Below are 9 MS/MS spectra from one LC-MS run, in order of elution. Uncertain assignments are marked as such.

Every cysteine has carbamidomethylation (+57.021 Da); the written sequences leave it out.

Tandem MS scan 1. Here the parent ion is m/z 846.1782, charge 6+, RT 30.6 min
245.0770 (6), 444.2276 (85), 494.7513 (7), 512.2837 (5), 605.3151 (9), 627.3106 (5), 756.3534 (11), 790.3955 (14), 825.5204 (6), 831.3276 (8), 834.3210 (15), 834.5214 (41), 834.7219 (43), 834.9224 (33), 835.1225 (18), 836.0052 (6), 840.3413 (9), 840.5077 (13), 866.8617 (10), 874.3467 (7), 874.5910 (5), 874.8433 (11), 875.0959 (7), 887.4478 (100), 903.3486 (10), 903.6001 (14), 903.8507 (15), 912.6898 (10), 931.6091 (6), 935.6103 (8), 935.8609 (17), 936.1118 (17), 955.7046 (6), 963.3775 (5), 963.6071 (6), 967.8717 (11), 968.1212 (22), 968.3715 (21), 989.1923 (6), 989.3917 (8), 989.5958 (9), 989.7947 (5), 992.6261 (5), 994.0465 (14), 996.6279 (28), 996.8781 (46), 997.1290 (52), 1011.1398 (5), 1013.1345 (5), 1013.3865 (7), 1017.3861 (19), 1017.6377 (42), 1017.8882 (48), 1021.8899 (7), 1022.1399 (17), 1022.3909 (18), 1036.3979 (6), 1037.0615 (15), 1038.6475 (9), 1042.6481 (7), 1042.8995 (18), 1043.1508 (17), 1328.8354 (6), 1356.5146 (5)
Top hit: unknown

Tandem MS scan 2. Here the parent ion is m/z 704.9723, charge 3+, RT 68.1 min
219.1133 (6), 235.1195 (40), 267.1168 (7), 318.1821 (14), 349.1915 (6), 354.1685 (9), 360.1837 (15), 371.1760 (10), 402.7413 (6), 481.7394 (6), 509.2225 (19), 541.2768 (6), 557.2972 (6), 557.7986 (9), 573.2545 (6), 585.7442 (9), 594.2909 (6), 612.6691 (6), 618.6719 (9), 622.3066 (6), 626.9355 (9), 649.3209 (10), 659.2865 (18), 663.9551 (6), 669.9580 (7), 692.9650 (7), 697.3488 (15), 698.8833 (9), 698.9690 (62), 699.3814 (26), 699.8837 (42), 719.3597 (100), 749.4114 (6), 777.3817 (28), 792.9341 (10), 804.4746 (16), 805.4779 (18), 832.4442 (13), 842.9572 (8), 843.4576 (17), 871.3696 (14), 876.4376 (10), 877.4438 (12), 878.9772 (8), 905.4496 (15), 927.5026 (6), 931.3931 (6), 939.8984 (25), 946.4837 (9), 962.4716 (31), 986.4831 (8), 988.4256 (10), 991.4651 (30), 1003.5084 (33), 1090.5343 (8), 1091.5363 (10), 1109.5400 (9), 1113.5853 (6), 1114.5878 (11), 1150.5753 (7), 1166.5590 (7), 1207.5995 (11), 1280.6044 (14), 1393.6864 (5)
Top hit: not identified
Several fragments fit a peptide of similar m/z: IDRYTQQGFGNLPICMAK [z=3] - y3 349.1915, y4 509.2225, y5 622.3066, y6 719.3597, y7 832.4442, b7 905.4496, y8 946.4837, b8 962.4716, y9 1003.5084, b9 1109.5400, y10 1150.5753, b10 1166.5590, y11 1207.5995, b11 1280.6044, b12 1393.6864

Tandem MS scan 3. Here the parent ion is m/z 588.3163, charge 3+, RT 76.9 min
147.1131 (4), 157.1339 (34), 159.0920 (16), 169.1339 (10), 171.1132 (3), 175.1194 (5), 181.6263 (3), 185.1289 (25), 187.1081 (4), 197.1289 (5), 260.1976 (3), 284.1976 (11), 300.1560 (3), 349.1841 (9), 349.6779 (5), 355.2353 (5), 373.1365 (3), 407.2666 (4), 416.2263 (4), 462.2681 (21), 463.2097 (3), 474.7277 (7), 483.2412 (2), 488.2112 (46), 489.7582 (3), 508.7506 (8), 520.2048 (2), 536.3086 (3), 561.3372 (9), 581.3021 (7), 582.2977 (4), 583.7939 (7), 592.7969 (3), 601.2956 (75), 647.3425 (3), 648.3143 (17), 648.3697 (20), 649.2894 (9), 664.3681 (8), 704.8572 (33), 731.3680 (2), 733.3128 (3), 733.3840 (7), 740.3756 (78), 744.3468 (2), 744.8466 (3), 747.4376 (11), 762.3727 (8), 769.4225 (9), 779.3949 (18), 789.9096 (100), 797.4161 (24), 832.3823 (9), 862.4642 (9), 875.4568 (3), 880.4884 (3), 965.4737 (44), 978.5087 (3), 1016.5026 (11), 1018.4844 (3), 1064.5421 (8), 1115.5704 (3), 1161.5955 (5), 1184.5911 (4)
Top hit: no peptide assigned
Several fragments fit a peptide of similar m/z: RTDDIPVWDQEFLK [z=3] - y1 147.1131, y2 260.1976, y3 407.2666, b4 488.2112, y4 536.3086, b5 601.2956, y5 664.3681, y6 779.3949, b7 797.4161, y7 965.4737, y8 1064.5421, y9 1161.5955

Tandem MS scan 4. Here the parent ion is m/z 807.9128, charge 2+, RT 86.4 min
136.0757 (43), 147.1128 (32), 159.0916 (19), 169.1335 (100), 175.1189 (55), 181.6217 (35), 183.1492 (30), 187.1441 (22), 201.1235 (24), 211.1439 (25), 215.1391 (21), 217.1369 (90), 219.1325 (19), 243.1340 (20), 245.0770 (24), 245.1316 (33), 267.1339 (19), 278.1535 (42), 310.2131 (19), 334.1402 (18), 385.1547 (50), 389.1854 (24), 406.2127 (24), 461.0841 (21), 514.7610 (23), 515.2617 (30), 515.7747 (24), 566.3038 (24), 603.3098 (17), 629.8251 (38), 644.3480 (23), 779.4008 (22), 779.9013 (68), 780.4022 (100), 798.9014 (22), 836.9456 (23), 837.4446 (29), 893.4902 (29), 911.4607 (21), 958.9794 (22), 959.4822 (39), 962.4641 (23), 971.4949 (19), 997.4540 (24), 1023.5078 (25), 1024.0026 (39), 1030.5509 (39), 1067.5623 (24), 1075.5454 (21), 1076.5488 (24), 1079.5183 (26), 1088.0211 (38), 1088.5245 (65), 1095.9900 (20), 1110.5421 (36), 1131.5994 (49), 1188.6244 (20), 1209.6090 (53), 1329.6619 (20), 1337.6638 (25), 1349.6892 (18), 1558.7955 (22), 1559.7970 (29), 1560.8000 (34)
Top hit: IDLYLESQDFLMK (very low, 25%)
Peak annotations:
136.0757 43 imm. Y
147.1128 32 y1
159.0916 19 unassigned
169.1335 100 unassigned
175.1189 55 unassigned
181.6217 35 unassigned
183.1492 30 unassigned
187.1441 22 unassigned
201.1235 24 a2
211.1439 25 unassigned
215.1391 21 unassigned
217.1369 90 unassigned
219.1325 19 unassigned
243.1340 20 unassigned
245.0770 24 unassigned
245.1316 33 unassigned
267.1339 19 unassigned
278.1535 42 y2
310.2131 19 unassigned
334.1402 18 unassigned
385.1547 50 unassigned
389.1854 24 unassigned
406.2127 24 unassigned
461.0841 21 unassigned
514.7610 23 unassigned
515.2617 30 unassigned
515.7747 24 unassigned
566.3038 24 unassigned
603.3098 17 unassigned
629.8251 38 unassigned
644.3480 23 unassigned
779.4008 22 unassigned
779.9013 68 unassigned
780.4022 100 unassigned
798.9014 22 precursor-H2O++
836.9456 23 unassigned
837.4446 29 unassigned
893.4902 29 unassigned
911.4607 21 unassigned
958.9794 22 unassigned
959.4822 39 unassigned
962.4641 23 b8
971.4949 19 unassigned
997.4540 24 y8
1023.5078 25 unassigned
1024.0026 39 unassigned
1030.5509 39 unassigned
1067.5623 24 unassigned
1075.5454 21 unassigned
1076.5488 24 unassigned
1079.5183 26 unassigned
1088.0211 38 unassigned
1088.5245 65 unassigned
1095.9900 20 unassigned
1110.5421 36 y9
1131.5994 49 unassigned
1188.6244 20 unassigned
1209.6090 53 unassigned
1329.6619 20 unassigned
1337.6638 25 b11
1349.6892 18 unassigned
1558.7955 22 unassigned
1559.7970 29 unassigned
1560.8000 34 unassigned

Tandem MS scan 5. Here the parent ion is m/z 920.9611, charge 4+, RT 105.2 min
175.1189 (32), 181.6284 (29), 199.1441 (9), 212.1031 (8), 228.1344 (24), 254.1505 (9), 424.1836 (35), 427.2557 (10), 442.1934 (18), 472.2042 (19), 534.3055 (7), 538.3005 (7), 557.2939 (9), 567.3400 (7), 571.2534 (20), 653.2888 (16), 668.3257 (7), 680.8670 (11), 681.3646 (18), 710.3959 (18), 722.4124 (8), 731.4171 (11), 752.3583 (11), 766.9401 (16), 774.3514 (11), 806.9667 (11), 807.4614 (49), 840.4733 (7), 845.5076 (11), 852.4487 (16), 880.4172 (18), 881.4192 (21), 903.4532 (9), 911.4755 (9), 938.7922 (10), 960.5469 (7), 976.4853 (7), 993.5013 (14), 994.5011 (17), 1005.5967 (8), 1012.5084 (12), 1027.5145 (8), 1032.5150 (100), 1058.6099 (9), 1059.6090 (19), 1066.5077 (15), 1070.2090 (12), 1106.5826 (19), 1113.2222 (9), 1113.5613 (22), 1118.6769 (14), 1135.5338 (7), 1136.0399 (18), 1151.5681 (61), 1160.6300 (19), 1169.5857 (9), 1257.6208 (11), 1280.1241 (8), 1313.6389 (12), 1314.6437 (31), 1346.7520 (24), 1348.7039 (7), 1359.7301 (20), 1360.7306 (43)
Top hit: unknown

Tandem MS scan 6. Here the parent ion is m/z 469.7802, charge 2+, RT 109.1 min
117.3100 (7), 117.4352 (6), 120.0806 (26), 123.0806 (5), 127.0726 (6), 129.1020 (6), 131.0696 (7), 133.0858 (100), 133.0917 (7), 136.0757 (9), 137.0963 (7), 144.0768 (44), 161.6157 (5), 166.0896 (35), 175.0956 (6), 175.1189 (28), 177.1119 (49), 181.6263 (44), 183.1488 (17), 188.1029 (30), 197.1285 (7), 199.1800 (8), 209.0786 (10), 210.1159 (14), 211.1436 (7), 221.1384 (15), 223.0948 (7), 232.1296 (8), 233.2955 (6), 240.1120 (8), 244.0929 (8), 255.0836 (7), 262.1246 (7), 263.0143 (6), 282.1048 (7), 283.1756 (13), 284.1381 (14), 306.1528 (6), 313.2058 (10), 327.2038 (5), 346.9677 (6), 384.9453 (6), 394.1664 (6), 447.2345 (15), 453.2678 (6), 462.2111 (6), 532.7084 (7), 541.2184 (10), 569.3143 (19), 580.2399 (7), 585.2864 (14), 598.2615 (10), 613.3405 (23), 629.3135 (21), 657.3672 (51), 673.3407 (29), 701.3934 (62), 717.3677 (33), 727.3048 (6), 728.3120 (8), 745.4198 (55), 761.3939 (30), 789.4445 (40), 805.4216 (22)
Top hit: no reliable match

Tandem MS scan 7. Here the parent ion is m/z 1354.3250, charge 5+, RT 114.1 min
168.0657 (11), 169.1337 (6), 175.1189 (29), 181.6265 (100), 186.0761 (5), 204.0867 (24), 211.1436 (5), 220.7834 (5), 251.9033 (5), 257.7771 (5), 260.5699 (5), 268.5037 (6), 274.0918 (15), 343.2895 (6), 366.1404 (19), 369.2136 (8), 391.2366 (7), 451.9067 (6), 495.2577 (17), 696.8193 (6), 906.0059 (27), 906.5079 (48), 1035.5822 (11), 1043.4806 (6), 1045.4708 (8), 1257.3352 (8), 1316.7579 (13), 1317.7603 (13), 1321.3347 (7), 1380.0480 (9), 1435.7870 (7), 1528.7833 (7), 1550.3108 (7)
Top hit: unidentified

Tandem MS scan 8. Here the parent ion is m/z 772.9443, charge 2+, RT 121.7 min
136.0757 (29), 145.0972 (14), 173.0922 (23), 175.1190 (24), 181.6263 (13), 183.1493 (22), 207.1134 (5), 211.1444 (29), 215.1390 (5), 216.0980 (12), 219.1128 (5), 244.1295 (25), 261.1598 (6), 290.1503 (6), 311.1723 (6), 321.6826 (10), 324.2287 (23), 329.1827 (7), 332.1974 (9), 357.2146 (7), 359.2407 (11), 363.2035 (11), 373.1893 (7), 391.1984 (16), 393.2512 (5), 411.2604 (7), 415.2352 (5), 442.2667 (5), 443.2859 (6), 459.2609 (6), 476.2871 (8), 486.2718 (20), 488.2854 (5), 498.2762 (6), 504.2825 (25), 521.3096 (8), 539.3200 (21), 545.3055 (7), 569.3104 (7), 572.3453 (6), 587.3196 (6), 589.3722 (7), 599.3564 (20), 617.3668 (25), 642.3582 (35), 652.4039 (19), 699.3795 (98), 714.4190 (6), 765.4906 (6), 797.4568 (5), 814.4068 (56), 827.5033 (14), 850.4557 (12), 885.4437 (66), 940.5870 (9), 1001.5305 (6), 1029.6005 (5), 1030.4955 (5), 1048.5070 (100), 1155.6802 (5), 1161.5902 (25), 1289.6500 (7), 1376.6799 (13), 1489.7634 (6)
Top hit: no peptide assigned
Several fragments fit a peptide of similar m/z: TAAFLLPILSQIYADGPGEALR [z=3] - b2 173.0922, y1 175.1190, b3 244.1295, y3 359.2407, b4 391.1984, y4 488.2854, b5 504.2825, y5 545.3055, b6 617.3668, y6 642.3582, y7 699.3795, b7 714.4190, y8 814.4068, b8 827.5033, y9 885.4437, b9 940.5870, y10 1048.5070, b11 1155.6802, y11 1161.5902, y12 1289.6500, y13 1376.6799, y14 1489.7634

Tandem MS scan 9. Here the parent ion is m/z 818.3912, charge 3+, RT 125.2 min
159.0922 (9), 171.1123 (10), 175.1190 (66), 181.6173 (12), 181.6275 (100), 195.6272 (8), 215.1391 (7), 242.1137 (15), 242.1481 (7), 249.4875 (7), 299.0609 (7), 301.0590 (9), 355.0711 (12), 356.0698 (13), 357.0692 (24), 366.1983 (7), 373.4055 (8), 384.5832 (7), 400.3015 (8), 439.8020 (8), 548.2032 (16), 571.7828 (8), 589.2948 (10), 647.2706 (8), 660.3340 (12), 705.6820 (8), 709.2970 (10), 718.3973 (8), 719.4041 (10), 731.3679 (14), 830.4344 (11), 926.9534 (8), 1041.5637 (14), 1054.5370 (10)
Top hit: unidentified

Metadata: Species of origin: Cricetulus griseus. The sample: strain: CHO-K1GS (non-antibody producing); material: cell pellet; medium: CD FortiCHO with 4 mM L-glutamine; treatment: cycloheximide before harvest; dose: 100 µg/ml for 5 min; time: 96 h (exponential phase). The digest was prepared with trypsin. How were the spectra acquired? On Orbitrap Eclipse, using HCD.